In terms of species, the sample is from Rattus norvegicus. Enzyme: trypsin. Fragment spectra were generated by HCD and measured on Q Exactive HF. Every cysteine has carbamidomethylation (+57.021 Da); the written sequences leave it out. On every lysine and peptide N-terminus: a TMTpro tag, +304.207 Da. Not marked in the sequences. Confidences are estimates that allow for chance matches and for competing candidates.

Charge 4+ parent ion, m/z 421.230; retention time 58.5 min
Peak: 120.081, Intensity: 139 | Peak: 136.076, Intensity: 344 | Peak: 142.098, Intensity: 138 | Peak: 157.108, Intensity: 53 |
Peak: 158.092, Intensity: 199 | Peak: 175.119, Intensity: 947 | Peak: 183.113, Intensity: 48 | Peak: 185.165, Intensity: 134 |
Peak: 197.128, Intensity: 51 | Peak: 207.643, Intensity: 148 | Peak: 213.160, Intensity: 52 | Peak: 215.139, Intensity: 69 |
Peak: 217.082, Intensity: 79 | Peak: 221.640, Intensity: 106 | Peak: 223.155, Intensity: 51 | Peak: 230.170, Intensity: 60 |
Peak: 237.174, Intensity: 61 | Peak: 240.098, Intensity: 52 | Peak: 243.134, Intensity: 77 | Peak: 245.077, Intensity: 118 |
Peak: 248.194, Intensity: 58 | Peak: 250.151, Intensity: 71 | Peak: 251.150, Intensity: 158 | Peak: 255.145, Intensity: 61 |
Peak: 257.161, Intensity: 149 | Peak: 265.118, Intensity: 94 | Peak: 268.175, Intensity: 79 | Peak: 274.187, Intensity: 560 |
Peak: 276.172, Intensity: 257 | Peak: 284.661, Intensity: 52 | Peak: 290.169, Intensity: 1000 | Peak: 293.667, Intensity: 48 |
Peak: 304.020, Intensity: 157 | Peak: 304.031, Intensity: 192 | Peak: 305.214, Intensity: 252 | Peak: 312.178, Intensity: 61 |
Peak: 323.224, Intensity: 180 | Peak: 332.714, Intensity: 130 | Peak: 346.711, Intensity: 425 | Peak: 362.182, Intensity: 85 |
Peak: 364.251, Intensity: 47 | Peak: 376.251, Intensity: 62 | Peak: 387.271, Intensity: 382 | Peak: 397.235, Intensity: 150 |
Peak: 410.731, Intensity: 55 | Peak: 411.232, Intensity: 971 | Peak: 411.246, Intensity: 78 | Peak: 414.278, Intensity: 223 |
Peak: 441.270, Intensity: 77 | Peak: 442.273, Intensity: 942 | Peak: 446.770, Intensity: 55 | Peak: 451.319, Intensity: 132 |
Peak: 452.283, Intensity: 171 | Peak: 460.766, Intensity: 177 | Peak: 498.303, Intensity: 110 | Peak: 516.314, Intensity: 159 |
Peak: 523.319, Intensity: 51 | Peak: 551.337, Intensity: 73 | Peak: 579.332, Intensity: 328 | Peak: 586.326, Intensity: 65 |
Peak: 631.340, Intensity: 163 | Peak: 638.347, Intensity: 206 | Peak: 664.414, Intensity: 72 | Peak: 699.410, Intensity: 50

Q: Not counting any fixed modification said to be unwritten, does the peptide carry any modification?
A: Nope.

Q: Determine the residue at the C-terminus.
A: Arginine, written R.

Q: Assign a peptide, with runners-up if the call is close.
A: HHLEVMDELVR (prob. 99%)

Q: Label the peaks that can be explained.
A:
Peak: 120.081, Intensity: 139 [unassigned] | Peak: 136.076, Intensity: 344 [unassigned] | Peak: 142.098, Intensity: 138 [unassigned] | Peak: 157.108, Intensity: 53 [y_1-H2O] |
Peak: 158.092, Intensity: 199 [y_1-NH3] | Peak: 175.119, Intensity: 947 [y_1] | Peak: 183.113, Intensity: 48 [unassigned] | Peak: 185.165, Intensity: 134 [internal LV-CO] |
Peak: 197.128, Intensity: 51 [unassigned] | Peak: 207.643, Intensity: 148 [unassigned] | Peak: 213.160, Intensity: 52 [internal LV] | Peak: 215.139, Intensity: 69 [internal LE-CO] |
Peak: 217.082, Intensity: 79 [internal DE-CO] | Peak: 221.640, Intensity: 106 [b_1(2+)] | Peak: 223.155, Intensity: 51 [internal HL-CO] | Peak: 230.170, Intensity: 60 [unassigned] |
Peak: 237.174, Intensity: 61 [unassigned] | Peak: 240.098, Intensity: 52 [unassigned] | Peak: 243.134, Intensity: 77 [internal LE] | Peak: 245.077, Intensity: 118 [internal DE] |
Peak: 248.194, Intensity: 58 [unassigned] | Peak: 250.151, Intensity: 71 [unassigned] | Peak: 251.150, Intensity: 158 [internal HL] | Peak: 255.145, Intensity: 61 [unassigned] |
Peak: 257.161, Intensity: 149 [y_2-NH3] | Peak: 265.118, Intensity: 94 [unassigned] | Peak: 268.175, Intensity: 79 [unassigned] | Peak: 274.187, Intensity: 560 [y_2] |
Peak: 276.172, Intensity: 257 [unassigned] | Peak: 284.661, Intensity: 52 [unassigned] | Peak: 290.169, Intensity: 1000 [b_2(2+)] | Peak: 293.667, Intensity: 48 [unassigned] |
Peak: 304.020, Intensity: 157 [unassigned] | Peak: 304.031, Intensity: 192 [unassigned] | Peak: 305.214, Intensity: 252 [tag ion] | Peak: 312.178, Intensity: 61 [unassigned] |
Peak: 323.224, Intensity: 180 [unassigned] | Peak: 332.714, Intensity: 130 [unassigned] | Peak: 346.711, Intensity: 425 [b_3(2+)] | Peak: 362.182, Intensity: 85 [unassigned] |
Peak: 364.251, Intensity: 47 [unassigned] | Peak: 376.251, Intensity: 62 [unassigned] | Peak: 387.271, Intensity: 382 [y_3] | Peak: 397.235, Intensity: 150 [unassigned] |
Peak: 410.731, Intensity: 55 [unassigned] | Peak: 411.232, Intensity: 971 [b_4(2+)] | Peak: 411.246, Intensity: 78 [unassigned] | Peak: 414.278, Intensity: 223 [a_1] |
Peak: 441.270, Intensity: 77 [unassigned] | Peak: 442.273, Intensity: 942 [b_1] | Peak: 446.770, Intensity: 55 [unassigned] | Peak: 451.319, Intensity: 132 [unassigned] |
Peak: 452.283, Intensity: 171 [unassigned] | Peak: 460.766, Intensity: 177 [b_5(2+)] | Peak: 498.303, Intensity: 110 [y_4-H2O] | Peak: 516.314, Intensity: 159 [y_4] |
Peak: 523.319, Intensity: 51 [unassigned] | Peak: 551.337, Intensity: 73 [a_2] | Peak: 579.332, Intensity: 328 [b_2] | Peak: 586.326, Intensity: 65 [unassigned] |
Peak: 631.340, Intensity: 163 [y_5] | Peak: 638.347, Intensity: 206 [unassigned] | Peak: 664.414, Intensity: 72 [a_3] | Peak: 699.410, Intensity: 50 [unassigned]

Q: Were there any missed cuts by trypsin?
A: None were missed.